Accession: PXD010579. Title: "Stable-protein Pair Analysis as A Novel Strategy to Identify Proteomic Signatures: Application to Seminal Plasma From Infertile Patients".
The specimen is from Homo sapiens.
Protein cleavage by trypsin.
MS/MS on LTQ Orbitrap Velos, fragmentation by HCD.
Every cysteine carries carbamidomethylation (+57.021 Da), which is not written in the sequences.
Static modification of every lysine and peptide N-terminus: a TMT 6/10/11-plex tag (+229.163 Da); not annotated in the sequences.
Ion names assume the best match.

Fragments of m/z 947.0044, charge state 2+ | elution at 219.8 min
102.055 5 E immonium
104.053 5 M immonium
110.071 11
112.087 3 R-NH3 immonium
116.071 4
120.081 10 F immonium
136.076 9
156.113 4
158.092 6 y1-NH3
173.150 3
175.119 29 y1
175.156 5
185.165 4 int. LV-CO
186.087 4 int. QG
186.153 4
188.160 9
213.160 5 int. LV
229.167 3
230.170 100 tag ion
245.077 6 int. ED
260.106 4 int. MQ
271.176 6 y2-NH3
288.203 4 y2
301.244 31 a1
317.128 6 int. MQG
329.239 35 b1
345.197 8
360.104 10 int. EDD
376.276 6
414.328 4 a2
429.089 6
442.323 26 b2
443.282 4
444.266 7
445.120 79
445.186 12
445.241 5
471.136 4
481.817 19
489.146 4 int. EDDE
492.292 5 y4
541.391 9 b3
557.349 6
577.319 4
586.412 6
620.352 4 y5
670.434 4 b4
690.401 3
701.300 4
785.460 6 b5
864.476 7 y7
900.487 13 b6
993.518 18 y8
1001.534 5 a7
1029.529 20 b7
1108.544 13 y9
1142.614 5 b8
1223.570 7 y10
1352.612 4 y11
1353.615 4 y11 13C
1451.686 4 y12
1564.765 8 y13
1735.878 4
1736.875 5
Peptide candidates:
1) VLVEDDEIMQGFIR: 99%
Modifications: only the fixed ones; Elemental formula: C81[13C]4H138N19[15N]O26S; Cleavages seen: 12 of 13; Protein match: Glycodelin (PAEP, P09466); Neutral mass: 1891.994 Da; Order not fixed by the main ion series: G11-F12